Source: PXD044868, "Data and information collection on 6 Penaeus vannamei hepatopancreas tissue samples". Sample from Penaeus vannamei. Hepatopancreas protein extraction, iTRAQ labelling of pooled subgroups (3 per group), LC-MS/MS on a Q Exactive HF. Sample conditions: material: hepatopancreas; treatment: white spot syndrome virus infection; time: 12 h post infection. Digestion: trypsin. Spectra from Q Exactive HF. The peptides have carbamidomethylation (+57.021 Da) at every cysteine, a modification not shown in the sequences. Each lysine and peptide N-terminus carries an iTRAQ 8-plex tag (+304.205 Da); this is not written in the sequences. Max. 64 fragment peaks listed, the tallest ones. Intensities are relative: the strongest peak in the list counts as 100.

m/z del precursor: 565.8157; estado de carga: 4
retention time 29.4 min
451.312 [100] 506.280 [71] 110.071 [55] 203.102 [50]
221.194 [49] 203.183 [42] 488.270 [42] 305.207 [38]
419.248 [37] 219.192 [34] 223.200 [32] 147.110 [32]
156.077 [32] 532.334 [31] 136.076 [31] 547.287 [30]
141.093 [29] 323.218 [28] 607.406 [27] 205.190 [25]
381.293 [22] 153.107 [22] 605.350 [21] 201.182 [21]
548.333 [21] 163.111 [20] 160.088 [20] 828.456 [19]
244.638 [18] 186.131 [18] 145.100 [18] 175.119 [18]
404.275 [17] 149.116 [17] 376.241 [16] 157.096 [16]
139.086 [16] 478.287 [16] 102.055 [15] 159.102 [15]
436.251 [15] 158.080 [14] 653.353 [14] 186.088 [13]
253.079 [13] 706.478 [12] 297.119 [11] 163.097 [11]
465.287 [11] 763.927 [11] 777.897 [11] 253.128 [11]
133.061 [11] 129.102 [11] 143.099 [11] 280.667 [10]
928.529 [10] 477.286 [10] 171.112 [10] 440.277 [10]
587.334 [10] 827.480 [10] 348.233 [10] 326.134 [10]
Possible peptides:
* NSVEGQQLQHEVGVK, probability 99%
PTMs: only the fixed ones | Monoisotopic mass: 2259.2433 Da | Error: -4.2 ppm | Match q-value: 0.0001 | Protein: Gamma-interferon-inducible lysosomal thiol reductase (C7M84_018780, A0A423SGN1) | Protein positions: 142-156 | Precursor neutral mass: 2259.234 Da | Specificity: one end was not made by the enzyme | Order not shown by the fragments: G5-E11, G13-V14
Fragment assignments:
y1: 451.312
b2: 506.280
immonium H: 110.071
b2-H2O: 488.270
b1: 419.248
y3: 607.406
b3: 605.350
y12 2+: 828.456
a2: 478.287
immonium E: 102.055
y4: 706.478
y11 2+: 763.927
b11 2+: 777.897
b3-H2O: 587.334